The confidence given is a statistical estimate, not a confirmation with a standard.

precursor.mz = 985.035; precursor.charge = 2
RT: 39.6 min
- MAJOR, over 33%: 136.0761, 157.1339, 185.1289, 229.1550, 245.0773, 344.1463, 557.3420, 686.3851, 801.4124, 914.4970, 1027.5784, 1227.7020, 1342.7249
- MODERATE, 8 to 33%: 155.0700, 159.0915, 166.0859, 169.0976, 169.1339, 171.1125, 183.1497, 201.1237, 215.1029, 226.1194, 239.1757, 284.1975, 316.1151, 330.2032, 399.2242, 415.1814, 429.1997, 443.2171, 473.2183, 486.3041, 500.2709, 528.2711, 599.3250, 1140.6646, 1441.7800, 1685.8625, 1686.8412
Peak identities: y2 +PL at 229.1550, y3 +T at 330.2032, y4 +R at 486.3041, y5 +A at 557.3420, y6 +E at 686.3851, y7 +D at 801.4124, y8 +I at 914.4970, y9 +L at 1027.5784, y10 +I at 1140.6646, y11 +S at 1227.7020, y12 +D at 1342.7249, y13 +V at 1441.7800, y15 +DE at 1685.8625, b2 +AI at 185.1289, b3 +V at 284.1975, b4 +D at 399.2242, b5 +E at 528.2711, a2 at 157.1339, a5 at 500.2709, int. SI at 201.1237, int. VD at 215.1029, int. DE at 245.0773, int. DEA at 316.1151, int. VDE at 344.1463, int. IDEA at 429.1997, int. VDEV at 443.2171
ID: AIVDEVDSILIDEARTPL
How sure: 99%
Also possible: n/a
Calculated mass: 1968.0415 Da; Cleavages seen: 15 of 17; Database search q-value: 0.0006; Source protein: Protein translocase subunit SecA (secA, A0A0K2G7Q5); Position in protein: 225-242

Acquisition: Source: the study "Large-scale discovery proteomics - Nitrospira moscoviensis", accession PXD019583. The biological source of the sample is Nitrospira moscoviensis. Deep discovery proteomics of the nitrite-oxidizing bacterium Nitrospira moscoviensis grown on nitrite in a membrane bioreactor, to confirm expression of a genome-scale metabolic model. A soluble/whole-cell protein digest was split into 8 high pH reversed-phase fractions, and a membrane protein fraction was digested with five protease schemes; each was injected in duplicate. Recorded for this sample: strain: M-1; genome: NZ_CP011801.1; material: cells; medium: NOB mineral salts medium with nitrite; setting: membrane bioreactor, steady state; extract: membrane protein fraction (DDM solubilised). Digestion protease: chymotrypsin. The peptides were measured on Q Exactive.